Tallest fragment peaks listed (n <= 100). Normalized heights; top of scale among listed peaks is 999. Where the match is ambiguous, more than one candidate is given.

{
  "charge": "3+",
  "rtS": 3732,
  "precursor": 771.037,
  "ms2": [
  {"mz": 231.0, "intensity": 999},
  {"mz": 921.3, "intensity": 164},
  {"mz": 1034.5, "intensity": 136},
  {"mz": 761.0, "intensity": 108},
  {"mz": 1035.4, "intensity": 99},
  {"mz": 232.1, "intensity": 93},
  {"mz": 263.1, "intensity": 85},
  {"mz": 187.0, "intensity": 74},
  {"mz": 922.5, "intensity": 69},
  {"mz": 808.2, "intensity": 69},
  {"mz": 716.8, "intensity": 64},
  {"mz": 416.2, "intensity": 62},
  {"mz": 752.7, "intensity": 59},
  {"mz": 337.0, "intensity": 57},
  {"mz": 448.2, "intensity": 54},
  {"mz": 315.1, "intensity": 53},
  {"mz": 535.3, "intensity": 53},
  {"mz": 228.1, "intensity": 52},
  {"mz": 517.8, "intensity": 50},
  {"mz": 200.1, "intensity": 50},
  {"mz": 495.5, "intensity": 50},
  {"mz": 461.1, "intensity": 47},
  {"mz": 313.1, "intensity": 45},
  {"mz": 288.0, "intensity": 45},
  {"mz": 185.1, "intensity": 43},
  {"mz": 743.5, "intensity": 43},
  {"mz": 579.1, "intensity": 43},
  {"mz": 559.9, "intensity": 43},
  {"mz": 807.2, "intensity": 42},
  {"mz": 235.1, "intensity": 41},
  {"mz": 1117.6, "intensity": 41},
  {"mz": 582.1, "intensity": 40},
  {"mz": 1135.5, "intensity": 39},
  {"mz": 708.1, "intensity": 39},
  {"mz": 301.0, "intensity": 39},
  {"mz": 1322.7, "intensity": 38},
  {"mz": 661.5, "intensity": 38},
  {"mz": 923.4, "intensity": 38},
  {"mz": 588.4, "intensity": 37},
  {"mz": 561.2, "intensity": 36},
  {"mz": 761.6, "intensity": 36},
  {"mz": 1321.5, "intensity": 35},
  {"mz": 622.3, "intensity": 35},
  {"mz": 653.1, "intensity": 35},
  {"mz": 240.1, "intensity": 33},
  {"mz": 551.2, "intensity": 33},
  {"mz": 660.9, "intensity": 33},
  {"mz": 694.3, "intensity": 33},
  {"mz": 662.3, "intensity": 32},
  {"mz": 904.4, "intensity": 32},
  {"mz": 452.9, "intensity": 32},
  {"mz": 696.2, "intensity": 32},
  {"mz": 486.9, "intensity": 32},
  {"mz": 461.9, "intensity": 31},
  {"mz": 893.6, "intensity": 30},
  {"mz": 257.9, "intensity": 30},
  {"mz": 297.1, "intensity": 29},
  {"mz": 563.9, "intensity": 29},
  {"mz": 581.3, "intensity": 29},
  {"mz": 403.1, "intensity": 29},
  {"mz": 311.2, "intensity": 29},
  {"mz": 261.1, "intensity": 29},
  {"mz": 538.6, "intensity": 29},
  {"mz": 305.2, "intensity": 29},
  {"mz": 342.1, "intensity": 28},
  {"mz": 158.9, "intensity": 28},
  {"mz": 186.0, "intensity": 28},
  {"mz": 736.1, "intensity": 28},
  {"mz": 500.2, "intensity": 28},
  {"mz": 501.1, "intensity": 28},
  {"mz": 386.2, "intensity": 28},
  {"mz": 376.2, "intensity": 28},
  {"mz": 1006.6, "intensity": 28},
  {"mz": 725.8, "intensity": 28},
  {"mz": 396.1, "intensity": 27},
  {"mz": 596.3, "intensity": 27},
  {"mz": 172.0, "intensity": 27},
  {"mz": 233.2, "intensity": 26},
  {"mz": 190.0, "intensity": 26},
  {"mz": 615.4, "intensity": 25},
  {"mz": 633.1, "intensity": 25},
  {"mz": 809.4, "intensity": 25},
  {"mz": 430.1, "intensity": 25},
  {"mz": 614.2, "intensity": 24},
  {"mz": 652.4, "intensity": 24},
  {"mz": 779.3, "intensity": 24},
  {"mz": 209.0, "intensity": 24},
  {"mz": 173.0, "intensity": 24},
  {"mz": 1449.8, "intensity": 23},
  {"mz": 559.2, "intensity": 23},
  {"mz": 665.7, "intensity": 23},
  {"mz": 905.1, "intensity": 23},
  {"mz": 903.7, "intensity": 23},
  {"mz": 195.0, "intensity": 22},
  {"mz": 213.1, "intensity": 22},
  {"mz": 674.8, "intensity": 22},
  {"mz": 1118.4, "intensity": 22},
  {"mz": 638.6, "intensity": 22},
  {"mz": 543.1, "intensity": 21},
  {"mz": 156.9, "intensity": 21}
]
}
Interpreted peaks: 231.0 y2 +PD, 416.2 y4 +GQ, 228.1 b2 +LN, 535.3 b5 +IGH, 622.3 b6 +S, 921.3 b9 +NAN, 1034.5 b10 +I, 1135.5 b11 +T, 1449.8 b14 +GEQ, 761.0 b15++ +A, 213.1 y2-H2O, 342.1 y3-NH3, 904.4 b9-NH3, 200.1 a2, 313.1 a3, 922.5 b9 M+1, 1035.4 b10 M+1
Top candidate: LNIGHSNANITGEQALFDGQPD
Estimated confidence: 0.99
Mods: none
Monoisotopic mass: 2310.0877 Da
Bonds covered: 10 of 21
Specificity: one end was not made by the enzyme
Order not fixed by the main ion series: L1-N2, I3-H5, N7-N9, G12-Q14, L16-D18, G19-Q20, P21-D22

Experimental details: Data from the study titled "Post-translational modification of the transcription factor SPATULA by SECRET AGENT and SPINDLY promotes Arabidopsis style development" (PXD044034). The sample comes from Arabidopsis thaliana. Cleaved with trypsin. Instrument: Orbitrap Fusion, HCD. Fragment m/z values are accurate only to about 0.5.